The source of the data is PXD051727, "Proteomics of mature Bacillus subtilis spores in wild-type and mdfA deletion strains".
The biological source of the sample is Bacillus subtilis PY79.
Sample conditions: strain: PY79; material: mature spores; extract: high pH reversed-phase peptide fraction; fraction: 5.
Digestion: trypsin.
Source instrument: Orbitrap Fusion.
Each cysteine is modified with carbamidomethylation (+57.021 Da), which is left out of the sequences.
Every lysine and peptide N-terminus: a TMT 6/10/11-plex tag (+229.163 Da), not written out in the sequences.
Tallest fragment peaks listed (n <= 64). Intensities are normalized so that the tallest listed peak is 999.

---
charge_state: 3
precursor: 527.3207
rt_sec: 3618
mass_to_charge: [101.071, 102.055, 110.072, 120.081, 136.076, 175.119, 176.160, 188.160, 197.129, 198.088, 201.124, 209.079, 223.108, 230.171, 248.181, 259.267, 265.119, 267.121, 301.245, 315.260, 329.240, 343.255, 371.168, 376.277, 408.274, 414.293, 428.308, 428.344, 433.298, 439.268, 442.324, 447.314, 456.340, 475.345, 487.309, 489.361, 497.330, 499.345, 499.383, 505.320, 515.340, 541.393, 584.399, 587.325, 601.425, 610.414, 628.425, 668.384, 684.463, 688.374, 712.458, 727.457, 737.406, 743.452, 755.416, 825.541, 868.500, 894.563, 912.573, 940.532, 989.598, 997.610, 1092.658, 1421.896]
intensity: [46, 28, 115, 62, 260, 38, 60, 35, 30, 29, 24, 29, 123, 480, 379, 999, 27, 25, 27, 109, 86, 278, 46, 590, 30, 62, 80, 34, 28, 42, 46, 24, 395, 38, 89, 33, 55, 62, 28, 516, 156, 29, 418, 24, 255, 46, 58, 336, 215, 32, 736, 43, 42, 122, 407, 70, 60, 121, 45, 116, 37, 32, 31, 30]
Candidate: IIAGQLSYEK, 99%
PTMs: only the fixed ones
Chemical formula: C67[13C]8H124N14[15N]2O20
Precursor mass error: +1.0 ppm
Intensity explained: 60%
Bond coverage: 8 of 9
Protein's organism: Bacillus subtilis
Observed mass: 1578.940 Da
Peak assignments:
101.071	Q immonium
102.055	E immonium
136.076	Y immonium
201.124	int LS
230.171	whole tag
315.260	a1
343.255	b1
376.277	y1
428.344	a2
456.340	b2
487.309	y2-18
499.383	a3
505.320	y2
584.399	b4
668.384	y3
684.463	a5
712.458	b5
737.406	y4-18
755.416	y4
825.541	b6
868.500	y5
894.563	b7-18
912.573	b7